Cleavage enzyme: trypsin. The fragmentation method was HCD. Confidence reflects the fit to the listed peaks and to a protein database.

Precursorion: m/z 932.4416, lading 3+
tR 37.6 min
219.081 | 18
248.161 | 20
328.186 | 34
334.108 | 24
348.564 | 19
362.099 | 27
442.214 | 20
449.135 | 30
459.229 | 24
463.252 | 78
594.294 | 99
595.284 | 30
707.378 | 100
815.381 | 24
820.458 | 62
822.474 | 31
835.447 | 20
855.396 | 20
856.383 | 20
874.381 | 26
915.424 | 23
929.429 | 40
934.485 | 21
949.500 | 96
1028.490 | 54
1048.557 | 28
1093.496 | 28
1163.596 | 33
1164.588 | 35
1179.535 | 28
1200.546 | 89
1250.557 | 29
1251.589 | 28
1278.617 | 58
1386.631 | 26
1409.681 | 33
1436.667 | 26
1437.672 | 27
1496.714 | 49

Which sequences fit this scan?
VKDLDDENVGDVSMDDVELIMSQTK - high, 99%

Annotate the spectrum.
707.378 (y6) | 594.294 (y5) | 949.500 (y8) | 1200.546 (b11) | 463.252 (y4) | 820.458 (y7) | 1278.617 (y11) | 1028.490 (b9) | 1496.714 (y13) | 929.429 (b8) | 1409.681 (y12) | 1163.596 (y10) | 449.135 (internal SMDD) | 1048.557 (y9) | 1386.631 (b13) | 874.381 (b16++) | 815.381 (b7) | 334.108 (internal SMD) | 248.161 (y2) | 219.081 (internal SM)

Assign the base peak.
It is y6 at m/z 707.378: the last 6 residues (IMSQTK), charge 1+.